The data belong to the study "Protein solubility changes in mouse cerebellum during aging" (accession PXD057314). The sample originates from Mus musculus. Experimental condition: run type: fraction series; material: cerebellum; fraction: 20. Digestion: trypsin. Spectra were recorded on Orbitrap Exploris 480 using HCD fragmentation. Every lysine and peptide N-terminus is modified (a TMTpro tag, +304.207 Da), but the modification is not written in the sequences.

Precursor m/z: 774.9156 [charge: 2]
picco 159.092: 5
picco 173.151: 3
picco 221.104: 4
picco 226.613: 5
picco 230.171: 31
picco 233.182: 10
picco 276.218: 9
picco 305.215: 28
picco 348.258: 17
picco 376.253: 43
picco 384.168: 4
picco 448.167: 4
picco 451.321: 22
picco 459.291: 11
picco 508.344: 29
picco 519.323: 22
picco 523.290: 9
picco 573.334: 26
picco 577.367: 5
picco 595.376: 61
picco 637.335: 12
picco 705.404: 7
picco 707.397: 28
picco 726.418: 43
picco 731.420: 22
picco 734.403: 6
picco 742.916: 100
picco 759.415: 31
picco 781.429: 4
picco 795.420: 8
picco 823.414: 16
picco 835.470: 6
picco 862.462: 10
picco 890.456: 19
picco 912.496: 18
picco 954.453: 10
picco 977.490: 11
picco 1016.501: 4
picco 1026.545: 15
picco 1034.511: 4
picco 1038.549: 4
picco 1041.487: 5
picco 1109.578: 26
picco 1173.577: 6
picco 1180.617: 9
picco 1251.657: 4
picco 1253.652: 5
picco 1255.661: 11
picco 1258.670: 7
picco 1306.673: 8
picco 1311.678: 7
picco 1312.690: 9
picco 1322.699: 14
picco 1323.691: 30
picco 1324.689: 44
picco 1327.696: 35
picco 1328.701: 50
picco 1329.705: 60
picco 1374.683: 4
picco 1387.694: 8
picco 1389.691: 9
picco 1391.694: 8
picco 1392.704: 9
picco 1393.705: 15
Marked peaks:
451.321 y1 +K
508.344 y2 +G
595.376 y3 +S
726.418 y4 +M
912.496 y5 +W
1026.545 y6 +N
1173.577 y7 +M[Oxidation]
376.253 b1 +A
523.290 b2 +M[Oxidation]
637.335 b3 +N
823.414 b4 +W
954.453 b5 +M
1041.487 b6 +S
577.367 y3-H2O
1109.578 y7-CH4SO
459.291 b2-CH4SO
573.334 b3-CH4SO
759.415 b4-CH4SO
890.456 b5-CH4SO
977.490 b6-CH4SO
1034.511 b7-CH4SO
348.258 a1
795.420 a4
742.916 precursor-CH4SO 2+
448.167 M[Oxidation]NW internal
159.092 Imm-W
305.215 intact tag
Matches:
- AM[Oxidation]NWMSGK, probability 99%
Molecular formula: C55[13C]14H111N13[15N]4O18S2
Monoisotopic mass: 1547.8086 Da
Backbone bonds with an ion: 7 of 7
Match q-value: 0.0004
From protein: ATP-dependent 6-phosphofructokinase, muscle type (Pfkm, P47857)
Residues: 683-690
Protein's organism: Mus musculus
Measured neutral mass: 1547.817 Da
Stretches of unproven order: none